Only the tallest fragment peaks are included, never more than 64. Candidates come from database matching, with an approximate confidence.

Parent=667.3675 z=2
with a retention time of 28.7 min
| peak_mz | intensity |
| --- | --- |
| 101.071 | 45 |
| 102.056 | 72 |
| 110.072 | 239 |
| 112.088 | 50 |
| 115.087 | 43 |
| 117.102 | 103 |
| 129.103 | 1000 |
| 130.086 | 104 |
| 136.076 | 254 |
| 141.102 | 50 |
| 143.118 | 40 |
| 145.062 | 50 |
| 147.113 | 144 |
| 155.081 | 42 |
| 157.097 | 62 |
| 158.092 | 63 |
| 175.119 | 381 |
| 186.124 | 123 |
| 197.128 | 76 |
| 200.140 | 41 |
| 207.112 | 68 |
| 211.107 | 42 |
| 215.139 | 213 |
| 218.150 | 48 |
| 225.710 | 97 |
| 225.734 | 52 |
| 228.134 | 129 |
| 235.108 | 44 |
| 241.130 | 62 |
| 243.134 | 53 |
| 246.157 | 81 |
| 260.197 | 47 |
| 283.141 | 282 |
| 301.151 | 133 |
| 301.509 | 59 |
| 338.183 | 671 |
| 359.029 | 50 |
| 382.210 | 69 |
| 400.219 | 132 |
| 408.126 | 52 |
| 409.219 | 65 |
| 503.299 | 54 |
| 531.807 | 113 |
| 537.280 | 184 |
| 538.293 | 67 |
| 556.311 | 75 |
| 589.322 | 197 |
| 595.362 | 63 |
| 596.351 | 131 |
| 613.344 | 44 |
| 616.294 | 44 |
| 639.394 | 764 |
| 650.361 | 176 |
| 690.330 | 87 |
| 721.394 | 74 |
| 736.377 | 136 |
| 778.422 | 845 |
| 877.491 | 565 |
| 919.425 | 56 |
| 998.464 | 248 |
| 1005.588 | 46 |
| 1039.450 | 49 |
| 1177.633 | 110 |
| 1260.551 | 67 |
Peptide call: GVDGKVGAIQYAR (high, 99%)
Modifications: none | Precursor error: +4.1 ppm | Intensity explained: 53% | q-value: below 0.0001 | Protein: CTP synthase (pyrG, A0ABY6I309) | Order not fixed by the main ion series: G1-V2
Identified fragments:
m/z 101.071: immonium Q
m/z 112.088: immonium R-NH3
m/z 129.103: a2
m/z 136.076: immonium Y
m/z 157.097: b2
m/z 158.092: y1-NH3
m/z 175.119: y1
m/z 186.124: int. GK
m/z 207.112: int. YA-CO
m/z 228.134: int. VGA
m/z 235.108: int. YA
m/z 246.157: y2
m/z 301.151: int. DGK
m/z 400.219: int. VDGK
m/z 409.219: y3
m/z 503.299: y9++
m/z 531.807: y10++
m/z 537.280: y4
m/z 556.311: b6
m/z 589.322: y11++
m/z 650.361: y5
m/z 721.394: y6
m/z 778.422: y7
m/z 877.491: y8
m/z 1005.588: y9
m/z 1177.633: y11

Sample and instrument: The sample analysed here came from Streptomyces peucetius subsp. caesius. Digestion protease: trypsin. The measurements used Q Exactive HF as the mass spectrometer and HCD for fragmentation.